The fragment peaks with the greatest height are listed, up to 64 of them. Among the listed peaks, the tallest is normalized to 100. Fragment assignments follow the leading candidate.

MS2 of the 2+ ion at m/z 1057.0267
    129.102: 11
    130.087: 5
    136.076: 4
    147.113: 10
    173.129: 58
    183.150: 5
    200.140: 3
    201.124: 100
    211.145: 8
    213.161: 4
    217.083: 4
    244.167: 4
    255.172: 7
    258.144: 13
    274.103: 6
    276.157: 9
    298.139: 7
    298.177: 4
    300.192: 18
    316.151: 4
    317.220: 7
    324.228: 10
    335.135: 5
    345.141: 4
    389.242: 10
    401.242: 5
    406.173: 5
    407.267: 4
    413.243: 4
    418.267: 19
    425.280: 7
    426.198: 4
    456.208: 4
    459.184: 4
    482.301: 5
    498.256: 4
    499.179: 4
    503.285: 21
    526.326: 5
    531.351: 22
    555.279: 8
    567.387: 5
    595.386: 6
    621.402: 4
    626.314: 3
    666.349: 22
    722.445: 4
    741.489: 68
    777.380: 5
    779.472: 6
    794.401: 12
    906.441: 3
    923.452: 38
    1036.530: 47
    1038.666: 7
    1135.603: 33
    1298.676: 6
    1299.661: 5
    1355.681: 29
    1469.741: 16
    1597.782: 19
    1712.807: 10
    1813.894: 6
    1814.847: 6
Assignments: b2 (201.12); a2 (173.13); y8 (1036.53); y7 (923.45); y9 (1135.60); y11 (1355.68); y5 (666.35); y4 (503.29); y14 (1597.78); b3 (300.19); y12 (1469.74); y2-H2O (258.14); y6 (794.40); y1-H2O (129.10); y1 (147.11); y3 (389.24); y15 (1712.81); y2 (276.16); b6-H2O (555.28); int. VTD-H2O (298.14); y10 (1298.68); int. TDG (274.10); y16 (1813.89); b4 (401.24); int. NGY (335.14); y1-NH3 (130.09); int. QYN (406.17); y6-NH3 (777.38); int. VTD (316.15); int. TDGA (345.14); int. TD (217.08); int. LV (213.16); imm. Y (136.08); b5-H2O (498.26); b7-H2O (626.31)
Assignment: SLVTDGANGYVIEQYNIEK 0.99
Mods: none; Monoisotopic mass: 2112.0375 Da; Precursor mass error: +0.6 ppm; Matched intensity: 70%; Bonds covered: 16 of 18; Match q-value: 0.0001; Protein: Poly(glycerol-phosphate) alpha-glucosyltransferase (tagE, P13484); Observed mass: 2112.039 Da; Order not shown by the fragments: S1-L2, G6-A7

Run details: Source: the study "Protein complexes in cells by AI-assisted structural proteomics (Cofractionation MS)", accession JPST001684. Sampled organism(s): Bacillus subtilis subsp. subtilis str. 168. Sample details: strain: 168. The enzyme used for digestion was trypsin. Instrument of acquisition: Q Exactive.